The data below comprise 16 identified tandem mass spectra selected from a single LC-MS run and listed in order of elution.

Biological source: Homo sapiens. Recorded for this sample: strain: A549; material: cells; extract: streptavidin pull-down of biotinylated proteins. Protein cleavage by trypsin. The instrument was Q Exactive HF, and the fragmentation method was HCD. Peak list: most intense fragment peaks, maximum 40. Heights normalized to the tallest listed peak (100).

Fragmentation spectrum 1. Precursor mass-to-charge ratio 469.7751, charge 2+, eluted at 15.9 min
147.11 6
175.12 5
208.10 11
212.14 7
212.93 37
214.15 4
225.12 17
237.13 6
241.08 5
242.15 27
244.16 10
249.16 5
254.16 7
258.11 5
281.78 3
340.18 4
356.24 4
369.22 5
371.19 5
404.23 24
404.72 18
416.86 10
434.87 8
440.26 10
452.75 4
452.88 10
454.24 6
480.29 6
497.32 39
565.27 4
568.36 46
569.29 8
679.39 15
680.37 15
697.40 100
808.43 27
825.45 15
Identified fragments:
y6	697.40
y5	568.36
y4	497.32
y7-NH3	808.43
b2	242.15
y7-H2O 2+	404.23
y7-NH3 2+	404.72
b2-NH3	225.12
y7	825.45
y6-H2O	679.39
y6-NH3	680.37
y2	244.16
int PR	254.16
y4-NH3	480.29
y1	147.11
int EAPR	454.24
y4 2+	249.16
int QE	258.11
b3	371.19
a2	214.15
Assignment: LQEAPRPK - secure, 99%
Chemical formula: C41H71N13O12 | Precursor mass error: +1.2 ppm | Taxon: Homo sapiens

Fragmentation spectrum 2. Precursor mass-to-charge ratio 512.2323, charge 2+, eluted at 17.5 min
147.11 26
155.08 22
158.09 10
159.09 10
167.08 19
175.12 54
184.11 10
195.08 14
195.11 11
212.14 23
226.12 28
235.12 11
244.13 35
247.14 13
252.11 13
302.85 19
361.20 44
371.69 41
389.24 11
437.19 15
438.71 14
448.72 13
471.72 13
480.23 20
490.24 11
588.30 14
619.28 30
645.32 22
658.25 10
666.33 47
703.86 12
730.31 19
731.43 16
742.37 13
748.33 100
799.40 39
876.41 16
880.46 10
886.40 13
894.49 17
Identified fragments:
y5	748.33
y1	175.12
y2	361.20
y4	619.28
b2-CH4SO	212.14
precursor-CH4SO 2+	480.23
y5-H2O	730.31
y6	876.41
y6 2+	438.71
y3	490.24
immonium W	159.09
y1-NH3	158.09
Assignment: M(+15.99)KEEEWR - secure, 99%
Chemical formula: C43H66N12O15S | Precursor mass error: +0.9 ppm | Taxon: Homo sapiens

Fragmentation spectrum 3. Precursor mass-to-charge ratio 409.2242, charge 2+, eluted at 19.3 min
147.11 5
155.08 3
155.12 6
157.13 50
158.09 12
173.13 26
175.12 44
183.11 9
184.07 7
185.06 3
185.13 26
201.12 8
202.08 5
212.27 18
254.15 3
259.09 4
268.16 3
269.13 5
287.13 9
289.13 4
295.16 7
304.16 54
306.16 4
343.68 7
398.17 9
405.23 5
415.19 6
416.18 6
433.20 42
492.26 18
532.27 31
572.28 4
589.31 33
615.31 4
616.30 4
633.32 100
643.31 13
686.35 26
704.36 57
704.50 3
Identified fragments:
y5	633.32
y6	704.36
y2	304.16
a2	157.13
y1	175.12
y3	433.20
y4	532.27
y6-H2O	686.35
b2	185.13
int TV-CO	173.13
y1-NH3	158.09
int TV-H2O	183.11
y2-NH3	287.13
int TV	201.12
y6-H2O 2+	343.68
y3-H2O	415.19
y3-NH3	416.18
y5-H2O	615.31
int EE	259.09
y5-NH3	616.30
b3-H2O	268.16
Assignment: LATVEER - secure, 99%
Chemical formula: C34H60N10O13 | Precursor mass error: -0.3 ppm | Taxon: Homo sapiens

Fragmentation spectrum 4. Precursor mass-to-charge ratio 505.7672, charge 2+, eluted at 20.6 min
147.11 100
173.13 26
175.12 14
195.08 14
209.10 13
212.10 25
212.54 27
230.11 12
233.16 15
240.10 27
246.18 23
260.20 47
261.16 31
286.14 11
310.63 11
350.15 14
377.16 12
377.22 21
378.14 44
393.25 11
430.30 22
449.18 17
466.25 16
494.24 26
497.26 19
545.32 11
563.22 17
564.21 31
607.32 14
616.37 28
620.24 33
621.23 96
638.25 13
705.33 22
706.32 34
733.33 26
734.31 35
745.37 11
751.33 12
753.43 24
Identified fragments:
y1	147.11
b6-NH3	621.23
y2	260.20
b3-NH3	378.14
b7-NH3	734.31
b6-H2O	620.24
b5-NH3	564.21
y6	616.37
b2-H2O	240.10
b7-H2O	733.33
y7	753.43
y4	430.30
y7 2+	377.22
precursor-NH3 2+	497.26
b4-NH3	449.18
b5-H2O	563.22
int HA	209.10
b6	638.25
b7	751.33
b3-H2O	377.16
a2	230.11
b6-H2O 2+	310.63
y5	545.32
int DGL	286.14
Assignment: QEHADGLLK - secure, 99%
Chemical formula: C43H71N13O15 | Precursor mass error: +0.6 ppm | Taxon: Homo sapiens

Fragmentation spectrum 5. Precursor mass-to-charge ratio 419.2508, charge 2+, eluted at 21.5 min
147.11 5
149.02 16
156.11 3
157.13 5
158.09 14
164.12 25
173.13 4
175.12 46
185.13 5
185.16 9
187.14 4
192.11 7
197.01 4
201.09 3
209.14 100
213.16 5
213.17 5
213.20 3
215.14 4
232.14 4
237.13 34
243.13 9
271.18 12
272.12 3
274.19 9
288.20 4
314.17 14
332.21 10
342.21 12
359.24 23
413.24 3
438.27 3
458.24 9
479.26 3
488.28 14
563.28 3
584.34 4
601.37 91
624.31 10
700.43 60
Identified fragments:
y1	175.12
y3	359.24
y4	488.28
y1-NH3	158.09
int EAL	314.17
y2-NH3	271.18
y3-NH3	342.21
b3-H2O	332.21
a2	185.16
b2	213.16
y2	288.20
b4	479.26
Assignment: VIHEALR - probable, 95%
Chemical formula: C37H64N12O10 | Precursor mass error: +0.3 ppm

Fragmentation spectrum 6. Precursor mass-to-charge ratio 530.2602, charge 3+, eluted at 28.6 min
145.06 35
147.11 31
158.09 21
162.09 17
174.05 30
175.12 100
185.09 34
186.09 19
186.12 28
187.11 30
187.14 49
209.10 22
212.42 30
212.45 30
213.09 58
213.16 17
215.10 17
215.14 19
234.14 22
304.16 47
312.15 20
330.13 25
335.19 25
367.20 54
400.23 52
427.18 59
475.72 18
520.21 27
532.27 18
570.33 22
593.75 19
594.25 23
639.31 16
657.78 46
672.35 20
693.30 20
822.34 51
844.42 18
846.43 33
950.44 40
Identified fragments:
int PDVD	427.18
y7	822.34
y8	950.44
y1	147.11
y3	335.19
int DVD	330.13
y2	234.14
y6	693.30
b3	312.15
y9 2+	532.27
y8 2+	475.72
y11 2+	639.31
Assignment: VPDVDIKEDQDTSK - secure, 99%
Chemical formula: C66H109N17O28 | Precursor mass error: -2.5 ppm | Taxon: Homo sapiens

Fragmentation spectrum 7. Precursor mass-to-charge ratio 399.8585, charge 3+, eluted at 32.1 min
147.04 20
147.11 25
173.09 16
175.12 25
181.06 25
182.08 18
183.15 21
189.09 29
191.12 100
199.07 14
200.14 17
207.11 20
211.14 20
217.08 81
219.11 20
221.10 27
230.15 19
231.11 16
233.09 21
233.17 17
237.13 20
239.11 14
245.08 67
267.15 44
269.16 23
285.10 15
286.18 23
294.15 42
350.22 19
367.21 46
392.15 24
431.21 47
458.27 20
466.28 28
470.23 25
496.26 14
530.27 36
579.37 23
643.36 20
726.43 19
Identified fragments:
y3	431.21
y3-CH4SO	367.21
y2	294.15
y4	530.27
y4-CH4SO	466.28
y1	147.11
y5	643.36
y6-CH4SO	726.43
y2-CH4SO	230.15
Assignment: YDEFLVHM(+15.99)K - secure, 99%
Chemical formula: C55H80N12O16S | Precursor mass error: +0.1 ppm | Taxon: Homo sapiens

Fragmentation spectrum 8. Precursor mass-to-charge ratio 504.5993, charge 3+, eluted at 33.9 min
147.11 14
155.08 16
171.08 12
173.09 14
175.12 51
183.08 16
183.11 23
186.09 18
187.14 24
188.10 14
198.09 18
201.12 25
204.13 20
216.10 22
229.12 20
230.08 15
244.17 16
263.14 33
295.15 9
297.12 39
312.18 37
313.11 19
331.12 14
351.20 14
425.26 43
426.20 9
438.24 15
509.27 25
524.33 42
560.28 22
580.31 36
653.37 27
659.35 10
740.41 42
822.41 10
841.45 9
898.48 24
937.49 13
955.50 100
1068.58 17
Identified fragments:
y9	955.50
y1	175.12
y3	425.26
y4	524.33
y6	740.41
y2	312.18
y5	653.37
a2	201.12
y8	898.48
int NT	216.10
b2	229.12
int DNT-H2O	313.11
int NT-H2O	198.09
y10	1068.58
int DN	230.08
int DNT	331.12
int NT-CO	188.10
y9-H2O	937.49
b4-H2O	426.20
y7	841.45
y2-NH3	295.15
Assignment: LDNTLGGTSEVIHR - secure, 99%
Chemical formula: C63H106N20O23 | Precursor mass error: +1.4 ppm | Taxon: Homo sapiens

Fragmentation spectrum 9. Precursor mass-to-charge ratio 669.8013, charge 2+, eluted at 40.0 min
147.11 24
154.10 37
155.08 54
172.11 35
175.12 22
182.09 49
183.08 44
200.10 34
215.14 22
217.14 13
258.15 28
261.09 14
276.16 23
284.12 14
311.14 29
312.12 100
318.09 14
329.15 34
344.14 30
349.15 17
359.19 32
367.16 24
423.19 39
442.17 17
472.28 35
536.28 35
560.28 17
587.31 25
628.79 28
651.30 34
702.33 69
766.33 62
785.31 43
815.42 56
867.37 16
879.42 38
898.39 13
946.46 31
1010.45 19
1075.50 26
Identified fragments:
b3-NH3	312.12
y6-CH4SO	702.33
y6	766.33
y7-CH4SO	815.42
b2-H2O	182.09
b2-NH3	183.08
b7-H2O	785.31
y3	423.19
y7	879.42
a2	172.11
y4-CH4SO	472.28
y4	536.28
b3	329.15
y5	651.30
b2	200.10
y3-CH4SO	359.19
y8-CH4SO	946.46
int LDD	344.14
b3-H2O	311.14
y2-H2O	258.15
y9-CH4SO	1075.50
y5-CH4SO	587.31
y1	147.11
y2	276.16
y8	1010.45
b4-H2O	442.17
int EM	261.09
b8-H2O	898.39
Assignment: QAEMLDDLM(+15.99)EK - secure, 99%
Chemical formula: C54H91N13O22S2 | Precursor mass error: +2.8 ppm | Taxon: Homo sapiens

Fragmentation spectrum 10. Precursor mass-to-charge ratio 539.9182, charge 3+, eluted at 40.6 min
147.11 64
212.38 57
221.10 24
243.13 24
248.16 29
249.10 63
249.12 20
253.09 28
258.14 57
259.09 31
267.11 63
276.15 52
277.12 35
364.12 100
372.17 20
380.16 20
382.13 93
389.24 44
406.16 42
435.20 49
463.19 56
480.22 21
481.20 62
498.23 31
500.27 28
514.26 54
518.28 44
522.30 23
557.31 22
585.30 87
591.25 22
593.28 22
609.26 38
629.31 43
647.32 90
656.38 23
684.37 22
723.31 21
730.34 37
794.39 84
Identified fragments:
b3-H2O	364.12
b3	382.13
y5	647.32
y6	794.39
y1	147.11
b2-H2O	249.10
b2	267.11
b4	481.20
y2-H2O	258.14
b4-H2O	463.19
y2	276.15
y3	389.24
y4	518.28
y5-H2O	629.31
int FEE	406.16
b5	609.26
int FE	277.12
int EE	259.09
y4-H2O	500.27
int HD	253.09
int EL	243.13
b5-H2O	591.25
b6	723.31
int HDVQ	480.22
int EEL	372.17
int TF	249.12
Assignment: EHDVQNTFEELEK - secure, 99%
Chemical formula: C69H104N18O27 | Precursor mass error: +0.6 ppm | Taxon: Homo sapiens
Probable second peptide in the scan: ERVEAVNM(+15.99)AEGIIHDTETK/4 at m/z 540.27, with y2 248.16, b4 514.26, b5 585.30, y5 593.28, b6 684.37, y6 730.34

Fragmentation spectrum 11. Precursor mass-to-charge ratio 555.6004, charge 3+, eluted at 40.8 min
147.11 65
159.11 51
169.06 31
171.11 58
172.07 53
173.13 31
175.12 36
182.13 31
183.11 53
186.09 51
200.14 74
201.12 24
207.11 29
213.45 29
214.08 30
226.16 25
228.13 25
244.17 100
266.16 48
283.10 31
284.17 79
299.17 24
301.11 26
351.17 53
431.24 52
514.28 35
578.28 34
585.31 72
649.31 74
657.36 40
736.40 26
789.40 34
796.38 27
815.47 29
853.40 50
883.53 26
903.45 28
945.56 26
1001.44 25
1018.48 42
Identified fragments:
y2	284.17
y5	649.31
y5-CH4SO	585.31
y1	147.11
b2	171.11
y3	431.24
y7	853.40
y2-H2O	266.16
y4-CH4SO	514.28
y7-CH4SO	789.40
y4	578.28
y8-CH4SO	903.45
y6	796.38
b3	299.17
Assignment: LGQNGLDNGFAM(+15.99)FHK - secure, 99%
Chemical formula: C73H109N21O22S | Precursor mass error: +1.0 ppm | Taxon: Homo sapiens

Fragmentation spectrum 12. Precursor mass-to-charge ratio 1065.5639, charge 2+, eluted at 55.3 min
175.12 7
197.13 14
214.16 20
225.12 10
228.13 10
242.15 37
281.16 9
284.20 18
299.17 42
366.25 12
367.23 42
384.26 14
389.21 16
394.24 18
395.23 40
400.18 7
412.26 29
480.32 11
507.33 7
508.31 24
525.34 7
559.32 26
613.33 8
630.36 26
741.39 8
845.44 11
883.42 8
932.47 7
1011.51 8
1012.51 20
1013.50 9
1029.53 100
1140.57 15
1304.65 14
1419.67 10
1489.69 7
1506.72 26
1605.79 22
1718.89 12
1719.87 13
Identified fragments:
y10	1029.53
b3	299.17
b4-NH3	395.23
b2	242.15
b4	412.26
y14	1506.72
y5	559.32
y6	630.36
b5-NH3	508.31
y15	1605.79
a2	214.16
y10-NH3	1012.51
b4-H2O	394.24
int LGI	284.20
y3	389.21
y11-NH3	1140.57
y12	1304.65
a4	384.26
y16	1718.89
y8	845.44
y13	1419.67
int LN	228.13
b2-NH3	225.12
b3-H2O	281.16
y10-H2O	1011.51
y7-NH3	741.39
y6-NH3	613.33
y9	932.47
y14-NH3	1489.69
b5-H2O	507.33
b5	525.34
int QPSS	400.18
Assignment: QLGIIVSDFQPSSQAGLNQK - secure, 99%
Chemical formula: C93H152N26O31 | Precursor mass error: +0.7 ppm | Taxon: Homo sapiens

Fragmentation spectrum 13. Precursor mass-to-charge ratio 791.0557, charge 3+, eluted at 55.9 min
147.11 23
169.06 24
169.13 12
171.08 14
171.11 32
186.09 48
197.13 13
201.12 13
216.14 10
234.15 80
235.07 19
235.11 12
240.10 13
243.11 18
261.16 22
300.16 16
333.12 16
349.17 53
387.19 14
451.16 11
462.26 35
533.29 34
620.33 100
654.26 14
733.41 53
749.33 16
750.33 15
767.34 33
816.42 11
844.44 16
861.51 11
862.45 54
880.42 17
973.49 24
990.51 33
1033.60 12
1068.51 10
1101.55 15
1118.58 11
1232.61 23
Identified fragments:
y6	620.33
y2	234.15
y8	862.45
y3	349.17
y7	733.41
b2	186.09
y4	462.26
y5	533.29
y9	990.51
b7	767.34
b2-NH3	169.06
y9-NH3	973.49
y11	1232.61
y1	147.11
int M(+15.99)S	235.07
int NQ	243.11
b8	880.42
int ALD	300.16
b3	333.12
y8-H2O	844.44
b7-H2O	749.33
y10-NH3	1101.55
int SALD	387.19
b6	654.26
int LS	201.12
int SF	235.11
y10	1118.58
b8-CH4SO	816.42
b10	1068.51
y2-H2O	216.14
Assignment: GQM(+15.99)SSFLLSTANQQEISALDSK - secure, 99%
Chemical formula: C99H163N27O38S | Precursor mass error: +3.4 ppm | Taxon: Homo sapiens

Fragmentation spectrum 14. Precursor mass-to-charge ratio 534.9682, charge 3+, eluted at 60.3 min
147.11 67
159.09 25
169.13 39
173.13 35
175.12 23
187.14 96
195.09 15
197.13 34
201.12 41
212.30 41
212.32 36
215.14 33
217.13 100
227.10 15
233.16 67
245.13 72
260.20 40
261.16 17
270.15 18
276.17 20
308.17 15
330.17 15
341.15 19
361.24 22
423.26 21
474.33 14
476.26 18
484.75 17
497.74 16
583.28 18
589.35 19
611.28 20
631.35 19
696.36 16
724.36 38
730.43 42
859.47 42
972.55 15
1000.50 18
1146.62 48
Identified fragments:
y1	147.11
y10	1146.62
y7	859.47
y6	730.43
y2	260.20
a2	169.13
b2	197.13
y3	423.26
b6	631.35
y8	972.55
int GHI	308.17
int SLE	330.17
Assignment: VPFLSSLEGHIYLK - secure, 99%
Chemical formula: C77H119N17O20 | Precursor mass error: +0.6 ppm | Taxon: Homo sapiens

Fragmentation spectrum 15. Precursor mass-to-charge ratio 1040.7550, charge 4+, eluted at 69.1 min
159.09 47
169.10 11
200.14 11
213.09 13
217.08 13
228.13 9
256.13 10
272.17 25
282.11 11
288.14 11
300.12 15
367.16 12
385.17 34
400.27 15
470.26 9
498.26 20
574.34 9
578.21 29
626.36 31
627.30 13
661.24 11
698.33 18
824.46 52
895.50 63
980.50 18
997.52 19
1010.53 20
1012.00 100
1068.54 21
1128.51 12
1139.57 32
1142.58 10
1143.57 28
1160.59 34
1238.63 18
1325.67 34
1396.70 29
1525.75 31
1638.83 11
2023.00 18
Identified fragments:
y19 2+	1012.00
y8	895.50
y7	824.46
immonium W	159.09
y12	1325.67
b9	1160.59
int PASE	385.17
y10	1139.57
y5	626.36
y14	1525.75
y13	1396.70
int PDSYD	578.21
b9-NH3	1143.57
y2	272.17
y20 2+	1068.54
y9	1010.53
int PASEI	498.26
b8	997.52
y11	1238.63
y19	2023.00
b8-NH3	980.50
int PDS	300.12
y3	400.27
int PASEIE	627.30
int PD	213.09
int DT	217.08
int PA	169.10
a2	200.14
int TW	288.14
int PDS-H2O	282.11
y15	1638.83
int PAS	256.13
b9-H2O	1142.58
b5-NH3	574.34
b2	228.13
Assignment: QVLLHWGYYPDSYDTWIPASEIEASVEDAPTPEKPR - secure, 99%
Chemical formula: C191H275N45O60 | Precursor mass error: +1.4 ppm | Taxon: Homo sapiens

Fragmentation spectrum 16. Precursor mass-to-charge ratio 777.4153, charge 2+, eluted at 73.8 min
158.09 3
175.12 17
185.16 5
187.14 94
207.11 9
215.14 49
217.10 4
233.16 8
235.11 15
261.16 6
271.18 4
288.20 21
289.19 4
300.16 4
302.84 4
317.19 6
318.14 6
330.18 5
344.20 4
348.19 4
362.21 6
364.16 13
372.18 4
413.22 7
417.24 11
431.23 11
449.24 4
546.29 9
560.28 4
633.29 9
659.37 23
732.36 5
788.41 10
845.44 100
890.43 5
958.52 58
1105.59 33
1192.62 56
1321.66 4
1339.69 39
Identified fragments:
y7	845.44
a2	187.14
y8	958.52
y10	1192.62
b2	215.14
y11	1339.69
y9	1105.59
y5	659.37
y2	288.20
y1	175.12
int FS	235.11
b4-H2O	431.23
y3	417.24
y6	788.41
int FS-CO	207.11
y4	546.29
int LF-CO	233.16
b3	362.21
int LF	261.16
int LFS-H2O	330.18
b3-H2O	344.20
int LFS	348.19
y2-NH3	271.18
int EIE	372.18
int FS-H2O	217.10
int LGE	300.16
b4	449.24
y1-NH3	158.09
Assignment: TLFSFLGEIEELR - secure, 99%
Chemical formula: C72H112N16O22 | Precursor mass error: +1.5 ppm | Taxon: Homo sapiens